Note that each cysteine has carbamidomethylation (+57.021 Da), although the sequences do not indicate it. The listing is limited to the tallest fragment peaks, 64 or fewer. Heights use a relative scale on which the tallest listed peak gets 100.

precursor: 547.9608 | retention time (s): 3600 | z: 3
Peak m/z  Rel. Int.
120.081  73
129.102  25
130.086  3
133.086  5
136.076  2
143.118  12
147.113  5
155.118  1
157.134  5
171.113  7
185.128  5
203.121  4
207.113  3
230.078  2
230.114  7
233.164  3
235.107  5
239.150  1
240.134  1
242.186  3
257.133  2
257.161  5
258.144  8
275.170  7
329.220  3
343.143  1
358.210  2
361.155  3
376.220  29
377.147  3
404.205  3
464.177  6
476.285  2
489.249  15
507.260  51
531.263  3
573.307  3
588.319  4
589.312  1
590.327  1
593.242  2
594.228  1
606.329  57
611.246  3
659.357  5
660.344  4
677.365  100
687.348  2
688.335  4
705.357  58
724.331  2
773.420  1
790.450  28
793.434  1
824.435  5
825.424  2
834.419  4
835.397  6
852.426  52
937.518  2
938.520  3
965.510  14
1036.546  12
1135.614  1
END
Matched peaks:
- 147.113: y1 +K
- 275.170: y2 +Q
- 376.220: y3 +T
- 507.260: y4 +M
- 606.329: y5 +V
- 677.365: y6 +A
- 790.450: y7 +L
- 937.518: y8 +F
- 242.186: b2 +KI
- 329.220: b3 +S
- 476.285: b4 +F
- 590.327: b5 +N
- 705.357: b6 +D
- 852.426: b7 +F
- 965.510: b8 +L
- 1036.546: b9 +A
- 1135.614: b10 +V
- 129.102: y1-H2O
- 130.086: y1-NH3
- 257.161: y2-H2O
- 258.144: y2-NH3
- 358.210: y3-H2O
- 489.249: y4-H2O
- 588.319: y5-H2O
- 659.357: y6-H2O
- 660.344: y6-NH3
- 773.420: y7-NH3
- 573.307: b5-NH3
- 687.348: b6-H2O
- 688.335: b6-NH3
- 834.419: b7-H2O
- 835.397: b7-NH3
- 824.435: a7
- 143.118: internal-AV-CO
- 157.134: internal-LA-CO
- 171.113: internal-AV
- 185.128: internal-LA
- 207.113: internal-SF-CO
- 230.078: internal-ND
- 230.114: internal-TQ
- 235.107: internal-SF
- 343.143: internal-MTQ-H2O
- 361.155: internal-MTQ
- 377.147: internal-FND
- 464.177: internal-SFND
- 120.081: imm. F
- 938.520: y8 isotope
Sequences that fit:
1. KISFNDFLAVMTQK [99%]
Calculated monoisotopic mass: 1640.8596 Da | Precursor mass error: +0.6 ppm | Share of listed intensity explained: 94% | Cleavages seen: 12 of 13 | From protein: Centrin-1 (CETN1, Q12798) | Organism: Homo sapiens | Precursor neutral mass: 1640.861 Da | Order not shown by the fragments: K1-I2

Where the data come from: The analysed material came from Homo sapiens. Fragmentation type: HCD.